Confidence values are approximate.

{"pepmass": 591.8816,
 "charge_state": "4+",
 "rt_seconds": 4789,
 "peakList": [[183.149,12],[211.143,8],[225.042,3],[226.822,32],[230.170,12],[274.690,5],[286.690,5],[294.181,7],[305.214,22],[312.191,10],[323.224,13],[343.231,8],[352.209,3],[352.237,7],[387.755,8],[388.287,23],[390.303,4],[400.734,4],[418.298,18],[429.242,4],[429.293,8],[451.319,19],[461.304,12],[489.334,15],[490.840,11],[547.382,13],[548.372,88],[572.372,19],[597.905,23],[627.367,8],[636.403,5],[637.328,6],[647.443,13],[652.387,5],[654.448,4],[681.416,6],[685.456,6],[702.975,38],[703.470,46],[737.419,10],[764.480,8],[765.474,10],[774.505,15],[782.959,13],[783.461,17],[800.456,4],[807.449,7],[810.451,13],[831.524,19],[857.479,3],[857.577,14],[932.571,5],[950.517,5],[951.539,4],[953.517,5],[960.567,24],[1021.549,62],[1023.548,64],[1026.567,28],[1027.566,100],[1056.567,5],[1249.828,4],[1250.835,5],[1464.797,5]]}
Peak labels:
y1 +K[TMTpro]: 451.32
y2 +P: 548.37
y2^2+: 274.69
y3^2+ +K[TMTpro]: 490.84
y4^2+ +L: 547.38
y5^2+ +T: 597.91
y6^2+ +L: 654.45
y7^2+ +P: 702.98
b1 +[TMTpro]-I: 418.30
b2 +A: 489.33
b4 +TL: 703.47
b5 +A: 774.51
b6 +G: 831.52
b7 +E: 960.57
b3-H2O: 572.37
b4-H2O: 685.46
a1: 390.30
a7: 932.57
int PLT-H2O: 294.18
int PLT: 312.19
int TLK[TMTpro]: 647.44
int PLTLK[TMTpro]: 857.58
cleaved tag: 305.21
Best hit: [TMTpro]-IATLAGEPLTLK[TMTpro]PK[TMTpro]
Assignment confidence: near certain
Modifications: a TMTpro tag on the N-terminus, a TMTpro tag on K12 and a TMTpro tag on K14 | Elemental formula: C91[13C]21H193N19[15N]6O28 | Calculated mass: 2363.4974 Da | Error: -0.0 ppm | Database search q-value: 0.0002 | Measured neutral mass: 2363.497 Da

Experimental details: Proteins were digested with trypsin. The measurements were made on Orbitrap Fusion Lumos.